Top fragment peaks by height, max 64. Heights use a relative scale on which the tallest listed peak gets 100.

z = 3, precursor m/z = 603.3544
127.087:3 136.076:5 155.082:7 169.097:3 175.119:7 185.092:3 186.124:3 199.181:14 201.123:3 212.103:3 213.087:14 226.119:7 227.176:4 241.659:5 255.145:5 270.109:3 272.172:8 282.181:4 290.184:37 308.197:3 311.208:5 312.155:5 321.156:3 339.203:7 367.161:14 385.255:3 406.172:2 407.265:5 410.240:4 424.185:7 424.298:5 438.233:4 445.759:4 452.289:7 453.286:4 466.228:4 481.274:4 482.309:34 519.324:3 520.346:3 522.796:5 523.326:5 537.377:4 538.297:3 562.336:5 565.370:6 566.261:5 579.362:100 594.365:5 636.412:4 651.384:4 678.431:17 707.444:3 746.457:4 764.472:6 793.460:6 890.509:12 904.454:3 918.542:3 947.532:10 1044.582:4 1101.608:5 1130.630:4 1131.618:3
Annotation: 127.09 [int(GP-28)] | 155.08 [int(GP)] | 169.10 [int(PA)] | 175.12 [y1] | 185.09 [int(PD-28)] | 199.18 [a2] | 212.10 [int(GPG)] | 213.09 [int(PD)] | 226.12 [int(GPA)] | 227.18 [b2] | 241.66 [y4^2+] | 255.15 [y2-17] | 270.11 [int(GPD)] | 272.17 [y2] | 282.18 [int(PAL)] | 290.18 [y5^2+] | 308.20 [int(PPL)] | 312.16 [int(PDV)] | 339.20 [int(LGPA)] | 367.16 [int(PGPD)] | 385.26 [y3] | 407.27 [int(VPPL)] | 445.76 [y8^2+] | 452.29 [b5] | 466.23 [int(PGPDV)] | 481.27 [int(PALAAG)] | 482.31 [y4] | 522.80 [y10^2+] | 537.38 [a6] | 562.34 [y5-17] | 565.37 [b6] | 579.36 [y5] | 636.41 [b7] | 678.43 [y6] | 707.44 [b8] | 746.46 [b9-18] | 764.47 [b9] | 793.46 [y7] | 890.51 [y8] | 918.54 [b11] | 947.53 [y9] | 1044.58 [y10] | 1101.61 [y11] | 1130.63 [b13]
Matches: {"LLGPALAAGPGPDVPPLPR": "99%"}
Monoisotopic mass: 1807.0356 Da
Intensity explained: 84%
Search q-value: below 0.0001
Source protein: CHAD domain-containing protein (FRAAL0601, Q0RT28)
Position in protein: 206-224

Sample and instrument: The specimen is from Frankia alni ACN14a. The sample: strain: ACN14a. Digestion was done with trypsin. Instrument | Q Exactive.